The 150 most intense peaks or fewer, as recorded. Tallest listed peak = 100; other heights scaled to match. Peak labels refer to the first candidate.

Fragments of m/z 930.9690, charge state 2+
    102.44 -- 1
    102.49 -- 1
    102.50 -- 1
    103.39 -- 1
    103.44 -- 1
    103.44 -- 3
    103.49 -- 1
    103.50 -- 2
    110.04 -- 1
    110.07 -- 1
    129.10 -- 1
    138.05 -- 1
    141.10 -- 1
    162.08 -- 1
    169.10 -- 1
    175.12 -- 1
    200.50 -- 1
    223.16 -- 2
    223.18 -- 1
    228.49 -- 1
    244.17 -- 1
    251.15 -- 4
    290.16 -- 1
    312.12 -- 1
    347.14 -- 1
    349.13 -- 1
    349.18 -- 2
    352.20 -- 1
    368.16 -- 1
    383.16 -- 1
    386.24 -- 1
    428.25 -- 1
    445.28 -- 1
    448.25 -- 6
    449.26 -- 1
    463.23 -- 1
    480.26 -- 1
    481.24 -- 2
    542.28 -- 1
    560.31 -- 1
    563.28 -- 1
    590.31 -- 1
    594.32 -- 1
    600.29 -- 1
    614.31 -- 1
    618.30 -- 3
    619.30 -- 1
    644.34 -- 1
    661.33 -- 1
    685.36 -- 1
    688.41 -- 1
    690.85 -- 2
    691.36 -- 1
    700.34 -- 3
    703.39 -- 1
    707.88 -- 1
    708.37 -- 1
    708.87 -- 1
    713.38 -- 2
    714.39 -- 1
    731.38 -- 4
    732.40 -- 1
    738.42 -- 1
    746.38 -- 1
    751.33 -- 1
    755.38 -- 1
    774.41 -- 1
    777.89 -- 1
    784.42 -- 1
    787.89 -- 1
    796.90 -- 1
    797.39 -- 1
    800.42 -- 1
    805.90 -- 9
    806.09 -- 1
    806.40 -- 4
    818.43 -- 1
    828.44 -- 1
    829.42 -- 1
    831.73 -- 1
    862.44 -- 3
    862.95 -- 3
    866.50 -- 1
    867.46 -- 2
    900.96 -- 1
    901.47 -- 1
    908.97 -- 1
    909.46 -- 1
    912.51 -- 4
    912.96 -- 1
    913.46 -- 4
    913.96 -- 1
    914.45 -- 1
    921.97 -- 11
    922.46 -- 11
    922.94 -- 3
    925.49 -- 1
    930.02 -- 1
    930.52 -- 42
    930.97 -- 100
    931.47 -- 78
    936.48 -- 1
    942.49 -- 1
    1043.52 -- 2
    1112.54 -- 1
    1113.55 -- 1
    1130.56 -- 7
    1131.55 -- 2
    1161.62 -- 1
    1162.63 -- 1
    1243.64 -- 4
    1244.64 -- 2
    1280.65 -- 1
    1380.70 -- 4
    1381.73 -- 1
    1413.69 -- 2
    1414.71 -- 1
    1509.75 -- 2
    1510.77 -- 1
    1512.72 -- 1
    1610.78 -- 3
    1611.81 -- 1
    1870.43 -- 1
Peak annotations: 175.12 y1; 349.18 y3; 448.25 y4; 563.28 y5; 700.34 y6; 828.44 y7; 942.49 y8; 1043.52 y9; 1130.56 y10; 1243.64 y11; 1380.70 y12; 690.85 y12^2; 1509.75 y13; 755.38 y13^2; 1610.78 y14; 805.90 y14^2; 862.44 y15^2; 251.15 b2; 352.20 b3; 481.24 b4; 618.30 b5; 731.38 b6; 818.43 b7; 1161.62 b10; 1413.69 b12; 1112.54 y10-18; 1113.55 y10-17; 746.38 y13-18^2; 796.90 y14-18^2; 797.39 y14-17^2; 463.23 b4-18; 600.29 b5-18; 713.38 b6-18; 800.42 b7-18; 1280.65 b11-18; 223.16 a2; 590.31 a5; 703.39 a6; 921.97 prec-18^2; 930.97 prec^2; 368.16 TEH internal; 480.26 KHDV internal; 110.07 immonium H; 449.26 y4+i; 619.30 b5+i; 806.40 y14^2+i; 862.95 y15^2+i; 922.46 prec-18^2+i; 931.47 prec^2+i; 1131.55 y10+i; 1244.64 y11+i
Ranked matches:
#1 HLTEHLSTNKHDVSSR (0.99)
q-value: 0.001 | Taxon: Akkermansia muciniphila | Neutral mass: 1859.923 Da | Stretches of unproven order: none

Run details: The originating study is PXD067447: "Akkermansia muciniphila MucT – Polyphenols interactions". Sample organism: Akkermansia muciniphila ATCC BAA-835. The digest was prepared with trypsin. Instrument and fragmentation method: Orbitrap Exploris 480, HCD.